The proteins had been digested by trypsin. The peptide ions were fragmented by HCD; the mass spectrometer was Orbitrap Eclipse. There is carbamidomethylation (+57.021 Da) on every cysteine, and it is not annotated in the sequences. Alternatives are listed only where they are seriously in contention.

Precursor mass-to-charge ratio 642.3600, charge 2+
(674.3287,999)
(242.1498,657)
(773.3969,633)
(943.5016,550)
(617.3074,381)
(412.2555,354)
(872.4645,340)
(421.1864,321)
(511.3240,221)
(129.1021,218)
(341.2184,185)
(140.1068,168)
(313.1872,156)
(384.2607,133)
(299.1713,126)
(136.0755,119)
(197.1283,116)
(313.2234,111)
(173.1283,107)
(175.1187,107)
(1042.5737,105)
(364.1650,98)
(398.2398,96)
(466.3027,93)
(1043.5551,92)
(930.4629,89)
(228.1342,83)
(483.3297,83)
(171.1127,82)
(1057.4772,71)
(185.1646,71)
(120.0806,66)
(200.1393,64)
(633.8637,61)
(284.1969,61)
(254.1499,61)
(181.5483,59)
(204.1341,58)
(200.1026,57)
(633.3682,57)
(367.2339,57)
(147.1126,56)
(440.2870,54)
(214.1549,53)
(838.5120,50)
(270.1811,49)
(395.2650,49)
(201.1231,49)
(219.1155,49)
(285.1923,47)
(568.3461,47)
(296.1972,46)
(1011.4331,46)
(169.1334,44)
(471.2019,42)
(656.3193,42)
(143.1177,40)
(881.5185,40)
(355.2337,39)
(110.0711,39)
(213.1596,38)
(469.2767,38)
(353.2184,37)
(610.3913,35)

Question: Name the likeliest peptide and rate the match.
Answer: GALVAVVGPVGCGK
Certainty: 99%
Also possible: -

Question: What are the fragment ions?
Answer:
y1	147.1126
y2	204.1341
y3	364.1650
y4	421.1864
y6	617.3074
y7	674.3287
y8	773.3969
y9	872.4645
y10	943.5016
y11	1042.5737
b3	242.1498
b4	341.2184
b5	412.2555
b6	511.3240
b7	610.3913
y1-H2O	129.1021
a3	214.1549
a4	313.2234
a5	384.2607
a6	483.3297
VA-CO internal	143.1177
PV-CO internal	169.1334
VA internal	171.1127
LV-CO internal	185.1646
PV internal	197.1283
LV internal	213.1596
VGP internal	254.1499
VAV internal	270.1811
ALV internal	284.1969
VVGP internal	353.2184
ALVA internal	355.2337
PVGCG internal	471.2019